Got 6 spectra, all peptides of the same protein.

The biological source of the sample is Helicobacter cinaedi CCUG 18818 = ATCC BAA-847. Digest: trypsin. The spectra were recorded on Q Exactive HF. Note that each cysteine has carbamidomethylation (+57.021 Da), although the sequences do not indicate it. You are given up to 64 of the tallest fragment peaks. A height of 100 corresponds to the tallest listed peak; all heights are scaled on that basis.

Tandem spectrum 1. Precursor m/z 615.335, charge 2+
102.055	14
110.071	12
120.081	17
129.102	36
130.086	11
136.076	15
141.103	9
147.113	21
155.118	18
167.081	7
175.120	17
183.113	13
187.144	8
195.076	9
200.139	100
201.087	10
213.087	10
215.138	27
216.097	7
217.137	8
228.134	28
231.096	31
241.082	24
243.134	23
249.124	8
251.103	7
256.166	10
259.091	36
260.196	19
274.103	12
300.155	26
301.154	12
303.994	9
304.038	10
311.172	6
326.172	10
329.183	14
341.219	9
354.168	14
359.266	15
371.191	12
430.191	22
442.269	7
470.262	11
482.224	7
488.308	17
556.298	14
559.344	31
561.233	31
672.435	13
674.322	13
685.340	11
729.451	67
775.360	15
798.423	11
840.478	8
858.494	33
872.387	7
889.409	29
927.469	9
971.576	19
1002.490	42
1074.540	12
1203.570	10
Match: EELEGLAEVLK
How sure: 0.99
Peak identities:
  102.055 a1
  129.102 y1-H2O
  130.086 y1-NH3
  147.113 y1
  231.096 a2
  241.082 b2-H2O
  259.091 b2
  260.196 y2
  300.155 internal-LEG
  354.168 b3-H2O
  359.266 y3
  371.191 internal-EGLA
  488.308 y4
  559.344 y5
  672.435 y6
  729.451 y7
  840.478 y8-H2O
  858.494 y8
  971.576 y9

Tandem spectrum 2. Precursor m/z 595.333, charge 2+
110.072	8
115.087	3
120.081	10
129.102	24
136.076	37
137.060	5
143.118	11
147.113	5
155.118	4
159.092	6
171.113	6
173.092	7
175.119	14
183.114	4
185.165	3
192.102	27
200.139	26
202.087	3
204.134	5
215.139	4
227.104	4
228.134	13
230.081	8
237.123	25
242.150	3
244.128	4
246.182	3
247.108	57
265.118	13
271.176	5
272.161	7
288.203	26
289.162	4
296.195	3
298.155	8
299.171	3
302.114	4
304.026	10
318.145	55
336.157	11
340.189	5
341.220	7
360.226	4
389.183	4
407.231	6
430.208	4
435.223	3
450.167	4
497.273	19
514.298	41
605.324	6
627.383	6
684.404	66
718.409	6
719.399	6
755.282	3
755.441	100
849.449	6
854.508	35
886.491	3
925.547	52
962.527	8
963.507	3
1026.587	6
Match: YTAVAGIPELR
How sure: 0.99
Peak identities:
  136.076 imm Y
  143.118 internal-AV-CO
  171.113 internal-AV
  173.092 internal-TA
  175.119 y1
  227.104 internal-PE
  228.134 internal-VAG
  237.123 a2
  242.150 internal-AVA
  247.108 b2-H2O
  265.118 b2
  271.176 y2-NH3
  272.161 internal-TAV
  288.203 y2
  299.171 internal-AVAG
  318.145 b3-H2O
  336.157 b3
  340.189 internal-IPE
  341.220 internal-VAGI
  407.231 a4
  435.223 b4
  497.273 y4-NH3
  514.298 y4
  627.383 y5
  684.404 y6
  755.441 y7
  854.508 y8
  925.547 y9
  1026.587 y10

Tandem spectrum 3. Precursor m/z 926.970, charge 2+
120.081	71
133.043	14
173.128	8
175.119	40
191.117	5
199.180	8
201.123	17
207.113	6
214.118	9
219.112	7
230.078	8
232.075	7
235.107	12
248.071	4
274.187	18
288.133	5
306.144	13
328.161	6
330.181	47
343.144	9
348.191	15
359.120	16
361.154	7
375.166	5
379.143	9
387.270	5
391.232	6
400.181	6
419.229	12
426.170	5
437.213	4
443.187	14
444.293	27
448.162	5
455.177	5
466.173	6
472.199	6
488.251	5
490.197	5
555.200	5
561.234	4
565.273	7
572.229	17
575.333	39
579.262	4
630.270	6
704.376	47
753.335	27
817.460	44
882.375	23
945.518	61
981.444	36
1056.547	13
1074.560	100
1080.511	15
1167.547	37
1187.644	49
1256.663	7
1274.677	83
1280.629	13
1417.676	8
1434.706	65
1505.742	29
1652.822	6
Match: LSFACSLEQLEMGIVR
How sure: 0.99
Peak identities:
  120.081 imm F
  133.043 imm C(cam)
  173.128 a2
  175.119 y1
  191.117 internal-FA-CO
  201.123 b2
  207.113 internal-SF-CO
  219.112 internal-FA
  232.075 internal-AC
  235.107 internal-SF
  248.071 internal-CS
  274.187 y2
  288.133 internal-SFA-H2O
  306.144 internal-SFA
  330.181 b3-H2O
  343.144 internal-CSL-H2O
  348.191 b3
  361.154 internal-CSL
  379.143 internal-FAC
  387.270 y3
  391.232 a4
  419.229 b4
  444.293 y4
  466.173 internal-SFAC
  490.197 internal-CSLE
  575.333 y5
  579.262 b5
  704.376 y6
  817.460 y7
  945.518 y8
  1056.547 y9-H2O
  1074.560 y9
  1187.644 y10
  1256.663 y11-H2O
  1274.677 y11
  1417.676 y12-NH3
  1434.706 y12
  1505.742 y13
  1652.822 y14

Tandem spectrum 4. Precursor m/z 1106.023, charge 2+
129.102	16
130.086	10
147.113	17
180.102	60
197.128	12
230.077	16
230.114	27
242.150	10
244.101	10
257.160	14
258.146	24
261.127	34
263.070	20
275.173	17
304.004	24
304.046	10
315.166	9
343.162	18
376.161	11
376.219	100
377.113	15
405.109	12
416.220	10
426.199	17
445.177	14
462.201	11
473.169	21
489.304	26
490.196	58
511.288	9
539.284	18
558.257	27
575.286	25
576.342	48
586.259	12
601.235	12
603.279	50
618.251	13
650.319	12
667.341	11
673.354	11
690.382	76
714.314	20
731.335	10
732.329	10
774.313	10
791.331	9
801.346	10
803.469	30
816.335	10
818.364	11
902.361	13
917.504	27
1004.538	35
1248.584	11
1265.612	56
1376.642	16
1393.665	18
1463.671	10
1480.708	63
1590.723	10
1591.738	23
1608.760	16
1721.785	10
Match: LM[+15.9949]DNLQSQCTSNINSITQK
How sure: 0.99
Peak identities:
  129.102 y1-H2O
  130.086 y1-NH3
  147.113 y1
  197.128 b2-CH4SO
  230.077 internal-DN
  230.114 internal-TQ
  242.150 internal-LQ
  257.160 y2-H2O
  258.146 y2-NH3
  261.127 b2
  263.070 internal-M[+15.9949]D
  275.173 y2
  315.166 internal-SNI
  343.162 internal-DNL
  376.161 b3
  376.219 y3
  377.113 internal-M[+15.9949]DN
  426.199 b4-CH4SO
  462.201 a4
  473.169 b4-NH3
  489.304 y4
  490.196 b4
  539.284 b5-CH4SO
  575.286 a5
  576.342 y5
  586.259 b5-NH3
  603.279 b5
  667.341 b6-CH4SO
  673.354 y6-NH3
  690.382 y6
  714.314 b6-NH3
  731.335 b6
  732.329 y13-NH3++
  801.346 b7-NH3
  803.469 y7
  818.364 b7
  917.504 y8
  1004.538 y9
  1248.584 y11-NH3
  1265.612 y11
  1376.642 y12-NH3
  1393.665 y12
  1463.671 y13-NH3
  1480.708 y13
  1590.723 y14-H2O
  1591.738 y14-NH3
  1608.760 y14

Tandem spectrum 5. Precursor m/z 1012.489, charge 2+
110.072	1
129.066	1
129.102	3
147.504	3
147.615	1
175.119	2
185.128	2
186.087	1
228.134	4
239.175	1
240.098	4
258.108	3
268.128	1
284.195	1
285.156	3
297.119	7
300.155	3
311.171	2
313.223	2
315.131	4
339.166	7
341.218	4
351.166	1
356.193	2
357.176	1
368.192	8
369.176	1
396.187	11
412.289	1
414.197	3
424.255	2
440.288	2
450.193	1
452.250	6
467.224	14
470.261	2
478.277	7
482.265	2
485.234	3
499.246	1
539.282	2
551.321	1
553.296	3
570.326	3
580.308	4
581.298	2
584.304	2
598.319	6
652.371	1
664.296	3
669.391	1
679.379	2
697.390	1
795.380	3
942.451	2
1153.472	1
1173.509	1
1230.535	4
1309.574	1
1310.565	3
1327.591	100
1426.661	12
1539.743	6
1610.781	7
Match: EQGVALVPGCAFGMEGFVR
How sure: 0.99
Peak identities:
  175.119 y1
  185.128 internal-AL
  186.087 internal-QG
  228.134 internal-GVA
  240.098 b2-H2O
  258.108 b2
  284.195 internal-VAL
  285.156 internal-QGV
  297.119 b3-H2O
  315.131 b3
  341.218 internal-GVAL
  356.193 internal-QGVA
  396.187 b4-H2O
  414.197 b4
  467.224 b5-H2O
  478.277 y4
  485.234 b5
  570.326 a6
  580.308 b6-H2O
  581.298 b6-NH3
  598.319 b6
  664.296 y12++
  669.391 a7
  679.379 b7-H2O
  697.390 b7
  795.380 y7
  942.451 y8
  1173.509 y10
  1230.535 y11
  1309.574 y12-H2O
  1310.565 y12-NH3
  1327.591 y12
  1426.661 y13
  1539.743 y14
  1610.781 y15

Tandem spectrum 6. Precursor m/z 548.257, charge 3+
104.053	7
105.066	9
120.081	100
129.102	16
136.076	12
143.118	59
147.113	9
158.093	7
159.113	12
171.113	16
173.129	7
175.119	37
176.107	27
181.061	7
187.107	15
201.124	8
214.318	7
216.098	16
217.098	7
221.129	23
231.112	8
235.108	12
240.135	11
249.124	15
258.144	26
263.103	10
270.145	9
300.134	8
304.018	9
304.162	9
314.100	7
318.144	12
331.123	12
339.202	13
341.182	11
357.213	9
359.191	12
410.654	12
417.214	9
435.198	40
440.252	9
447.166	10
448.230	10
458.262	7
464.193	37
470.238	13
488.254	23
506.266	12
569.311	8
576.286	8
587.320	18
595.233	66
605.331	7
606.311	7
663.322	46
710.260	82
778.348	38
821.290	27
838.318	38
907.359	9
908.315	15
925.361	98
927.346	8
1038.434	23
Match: FTSVAVISQDMCER
How sure: 0.99
Peak identities:
  104.053 imm M
  120.081 imm F
  143.118 internal-VA-CO
  158.093 y1-NH3
  159.113 internal-SV-CO
  171.113 internal-VA
  173.129 internal-IS-CO
  175.119 y1
  187.107 internal-SV
  201.124 internal-IS
  216.098 internal-SQ
  221.129 a2
  231.112 b2-H2O
  240.135 internal-SVA-H2O
  249.124 b2
  258.144 internal-SVA
  304.162 y2
  318.144 b3-H2O
  331.123 internal-SQD
  357.213 internal-SVAV
  359.191 internal-TSVA
  410.654 y6-H2O++
  417.214 b4-H2O
  447.166 y3-NH3
  464.193 y3
  488.254 b5-H2O
  506.266 b5
  587.320 b6-H2O
  595.233 y4
  605.331 b6
  710.260 y5
  821.290 y6-NH3
  838.318 y6
  1038.434 y8

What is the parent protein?
Aminotransferase (aspC, A0AAI8QGV5).

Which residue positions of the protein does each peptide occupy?
YTAVAGIPELR (66-76), EELEGLAEVLK (186-196), FTSVAVISQDMCER (217-230), LMDNLQSQCTSNINSITQK (261-279), EQGVALVPGCAFGMEGFVR (352-370), LSFACSLEQLEMGIVR (371-386).

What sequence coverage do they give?
90 of the 395 residues, or 23%.